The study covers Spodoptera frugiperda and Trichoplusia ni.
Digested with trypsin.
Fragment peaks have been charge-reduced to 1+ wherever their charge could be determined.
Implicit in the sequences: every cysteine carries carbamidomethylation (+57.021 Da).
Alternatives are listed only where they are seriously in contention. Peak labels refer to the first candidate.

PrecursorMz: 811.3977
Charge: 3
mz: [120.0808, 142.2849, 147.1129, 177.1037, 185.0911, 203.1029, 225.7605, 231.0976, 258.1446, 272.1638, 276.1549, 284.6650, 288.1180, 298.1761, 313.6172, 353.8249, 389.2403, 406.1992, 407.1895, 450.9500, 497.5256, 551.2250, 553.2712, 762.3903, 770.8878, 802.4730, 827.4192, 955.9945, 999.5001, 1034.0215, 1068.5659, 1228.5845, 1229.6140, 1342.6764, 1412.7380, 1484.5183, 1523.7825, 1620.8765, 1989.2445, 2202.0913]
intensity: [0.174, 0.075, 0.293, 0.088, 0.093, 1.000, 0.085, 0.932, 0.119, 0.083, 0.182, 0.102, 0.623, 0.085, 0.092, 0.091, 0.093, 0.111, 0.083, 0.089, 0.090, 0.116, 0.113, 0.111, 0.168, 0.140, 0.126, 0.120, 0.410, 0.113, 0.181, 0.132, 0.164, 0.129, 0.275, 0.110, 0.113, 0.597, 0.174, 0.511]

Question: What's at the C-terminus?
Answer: K = lysine.

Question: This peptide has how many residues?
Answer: 23 amino acid residues.

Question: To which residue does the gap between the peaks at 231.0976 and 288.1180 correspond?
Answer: The step is 57.0204; glycine (G) has residue mass 57.0215 and matches it.

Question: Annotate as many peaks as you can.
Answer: 120.0808 is imm(F); 147.1129 is y1; 203.1029 is a2; 231.0976 is b2; 258.1446 is y2-H2O; 276.1549 is y2; 288.1180 is b3; 389.2403 is y3; 762.3903 is y14-NH3^2+; 770.8878 is y14^2+; 802.4730 is y8; 827.4192 is y15^2+; 955.9945 is y18^2+; 999.5001 is y19^2+; 1068.5659 is y10; 1228.5845 is y11; 1412.7380 is y13; 2202.0913 is y21

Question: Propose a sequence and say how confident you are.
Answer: TEGFSGAELQALCHEAALSALEK
Estimated confidence: secure
Other contenders: none

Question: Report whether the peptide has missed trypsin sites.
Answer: None present.

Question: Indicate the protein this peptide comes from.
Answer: ATPase family protein 2 homolog (LOC113497517, A0A7E5VX36, Trichoplusia ni), residues 681 to 703.

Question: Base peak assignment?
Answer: m/z 203.1029, ion a2, the first 2 residues (TE), charge 1+, minus CO.